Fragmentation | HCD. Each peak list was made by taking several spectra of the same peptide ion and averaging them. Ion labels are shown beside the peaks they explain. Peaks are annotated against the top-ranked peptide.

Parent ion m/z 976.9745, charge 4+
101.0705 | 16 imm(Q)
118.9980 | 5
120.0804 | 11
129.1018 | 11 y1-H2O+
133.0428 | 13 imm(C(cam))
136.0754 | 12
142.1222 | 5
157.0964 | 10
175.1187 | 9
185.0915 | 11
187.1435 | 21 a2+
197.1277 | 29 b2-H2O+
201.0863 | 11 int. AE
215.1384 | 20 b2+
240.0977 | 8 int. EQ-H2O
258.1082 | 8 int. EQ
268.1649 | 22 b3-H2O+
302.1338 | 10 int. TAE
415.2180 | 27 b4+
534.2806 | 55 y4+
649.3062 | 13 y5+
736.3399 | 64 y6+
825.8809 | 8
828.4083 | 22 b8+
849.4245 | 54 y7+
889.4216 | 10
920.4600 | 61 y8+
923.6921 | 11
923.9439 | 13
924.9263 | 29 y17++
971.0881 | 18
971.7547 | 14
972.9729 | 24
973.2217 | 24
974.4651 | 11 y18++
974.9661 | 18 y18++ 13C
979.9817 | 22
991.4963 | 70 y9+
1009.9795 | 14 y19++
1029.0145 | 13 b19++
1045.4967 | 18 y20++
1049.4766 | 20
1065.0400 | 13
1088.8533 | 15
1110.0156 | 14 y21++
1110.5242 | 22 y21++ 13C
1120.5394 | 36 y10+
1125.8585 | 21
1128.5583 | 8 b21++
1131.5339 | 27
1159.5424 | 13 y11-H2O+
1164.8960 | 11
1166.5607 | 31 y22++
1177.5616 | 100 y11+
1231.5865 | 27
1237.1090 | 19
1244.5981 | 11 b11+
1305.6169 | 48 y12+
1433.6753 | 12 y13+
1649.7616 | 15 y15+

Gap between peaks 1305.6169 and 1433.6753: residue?
gap=128.0584; residue=glutamine (Q); residue mass=128.0586

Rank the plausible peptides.
- LTAEVENAKC[+57.0215]QNSKLEAAVAQSEQQGEAALSDARC[+57.0215]K: firm, 99%

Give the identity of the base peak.
The peak at m/z 1177.5616 belongs to y11+, i.e. the last 11 residues (GEAALSDARCK), charge 1+.

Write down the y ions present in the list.
y4, y5, y6, y7, y8, y9, y10, y11, y12, y13, y15, y17, y18, y19, y20, y21 and y22.

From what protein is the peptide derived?
Keratin, type II cuticular Hb3 (KRT83, P78385), residues 337 to 372; number of other genes with the same peptide: 3.